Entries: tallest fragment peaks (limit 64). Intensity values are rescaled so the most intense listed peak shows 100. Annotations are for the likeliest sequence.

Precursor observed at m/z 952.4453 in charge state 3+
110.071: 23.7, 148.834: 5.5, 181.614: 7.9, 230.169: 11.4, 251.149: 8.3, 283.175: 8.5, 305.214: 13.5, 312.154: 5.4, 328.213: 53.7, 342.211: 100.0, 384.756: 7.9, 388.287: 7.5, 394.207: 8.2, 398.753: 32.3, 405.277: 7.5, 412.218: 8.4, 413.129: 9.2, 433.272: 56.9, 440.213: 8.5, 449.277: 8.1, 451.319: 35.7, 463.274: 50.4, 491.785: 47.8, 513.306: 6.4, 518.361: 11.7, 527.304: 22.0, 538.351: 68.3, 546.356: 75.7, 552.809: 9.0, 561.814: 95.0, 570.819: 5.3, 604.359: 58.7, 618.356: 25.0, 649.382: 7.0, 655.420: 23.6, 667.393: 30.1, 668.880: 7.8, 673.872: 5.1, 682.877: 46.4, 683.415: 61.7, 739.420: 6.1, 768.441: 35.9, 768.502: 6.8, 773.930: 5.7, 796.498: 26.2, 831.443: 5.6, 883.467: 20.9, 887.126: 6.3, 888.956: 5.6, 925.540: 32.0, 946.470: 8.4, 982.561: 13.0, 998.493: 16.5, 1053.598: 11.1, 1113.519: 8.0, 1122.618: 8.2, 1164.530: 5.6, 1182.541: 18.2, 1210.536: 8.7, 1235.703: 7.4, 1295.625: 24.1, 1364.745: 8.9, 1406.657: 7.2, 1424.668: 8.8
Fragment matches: 451.319 -> y1, 538.351 -> y2, 667.393 -> y3, 768.441 -> y4, 883.467 -> y5, 998.493 -> y6, 1113.519 -> y7, 433.272 -> b1, 546.356 -> b2, 683.415 -> b3, 342.211 -> b3(2+), 796.498 -> b4, 398.753 -> b4(2+), 925.540 -> b5, 463.274 -> b5(2+), 982.561 -> b6, 491.785 -> b6(2+), 1053.598 -> b7, 527.304 -> b7(2+), 649.382 -> y3-H2O, 1182.541 -> y8-H3PO4, 1295.625 -> y9-H3PO4, 1424.668 -> y10-H3PO4, 1122.618 -> b8-H3PO4, 561.814 -> b8-H3PO4(2+), 1235.703 -> b9-H3PO4, 618.356 -> b9-H3PO4(2+), 1364.745 -> b10-H3PO4, 682.877 -> b10-H3PO4(2+), 739.420 -> b11-H3PO4(2+), 405.277 -> a1, 518.361 -> a2, 655.420 -> a3, 768.502 -> a4, 251.149 -> LH internal, 110.071 -> imm H, 305.214 -> whole tag
Sequence: [TMTpro]-QLHLEGAS[Phospho]LELS[Phospho]DDDTESK[TMTpro] [very high, 99%]
Chemical formula: C102[13C]14H191N25[15N]4O49P2 | Theoretical neutral mass: 2854.3172 Da | Precursor mass error: -1.1 ppm | Explained intensity: 79% | Source protein: Myosin-10 (MYH10, P35580) | Location: 1945-1963 | Organism: Homo sapiens | Neutral mass: 2854.314 Da | Residues whose order the peaks leave open: S8-S12

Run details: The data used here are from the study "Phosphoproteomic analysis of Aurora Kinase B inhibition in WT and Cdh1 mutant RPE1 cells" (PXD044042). Material from Homo sapiens was analysed. Enzyme used for proteolysis: trypsin. Acquisition details: instrument Orbitrap Eclipse, fragmentation HCD.